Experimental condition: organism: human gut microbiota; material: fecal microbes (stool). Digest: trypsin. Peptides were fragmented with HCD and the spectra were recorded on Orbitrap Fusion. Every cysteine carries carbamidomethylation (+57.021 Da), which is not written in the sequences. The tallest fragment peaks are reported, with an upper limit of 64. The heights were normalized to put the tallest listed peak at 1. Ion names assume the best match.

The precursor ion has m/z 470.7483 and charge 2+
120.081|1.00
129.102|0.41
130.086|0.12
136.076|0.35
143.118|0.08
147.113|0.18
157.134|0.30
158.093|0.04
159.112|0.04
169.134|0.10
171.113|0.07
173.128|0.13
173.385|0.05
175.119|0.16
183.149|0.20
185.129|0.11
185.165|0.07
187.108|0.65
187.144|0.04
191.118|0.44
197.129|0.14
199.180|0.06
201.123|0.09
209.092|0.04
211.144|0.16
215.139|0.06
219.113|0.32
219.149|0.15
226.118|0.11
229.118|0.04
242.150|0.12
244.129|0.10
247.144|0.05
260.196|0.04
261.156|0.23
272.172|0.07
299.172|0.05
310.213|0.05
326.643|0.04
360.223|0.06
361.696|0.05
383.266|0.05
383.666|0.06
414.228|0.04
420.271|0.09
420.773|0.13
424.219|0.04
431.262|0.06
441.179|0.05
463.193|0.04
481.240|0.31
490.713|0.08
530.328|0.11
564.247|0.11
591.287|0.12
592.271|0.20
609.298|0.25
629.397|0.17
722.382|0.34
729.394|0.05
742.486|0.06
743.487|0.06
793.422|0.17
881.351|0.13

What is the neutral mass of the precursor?
939.482 Da. Working: subtract the proton mass 1.00728 from the m/z, then multiply by 2.

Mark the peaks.
| m/z | ion |
|---|---|
| 147.11 | y1 +K |
| 261.16 | y2 +N |
| 424.22 | y3 +Y |
| 481.24 | y4 +G |
| 609.30 | y5 +Q |
| 722.38 | y6 +I |
| 361.70 | y6²⁺ |
| 793.42 | y7 +A |
| 219.11 | b2 +FA |
| 129.10 | y1-H2O |
| 130.09 | y1-NH3 |
| 244.13 | y2-NH3 |
| 592.27 | y5-NH3 |
| 191.12 | a2 |
| 157.13 | AI-CO internal |
| 185.13 | AI internal |
| 242.15 | IQ internal |
| 299.17 | IQG internal |
| 463.19 | QGYN internal |
| 120.08 | immonium F |
| 136.08 | immonium Y |

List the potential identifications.
FAIQGYNK (99%)

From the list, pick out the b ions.
b2.

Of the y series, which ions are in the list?
y1, y2, y3, y4, y5, y6 and y7.

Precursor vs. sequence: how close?
theoretical_mz=470.7480; error=+0.7 ppm.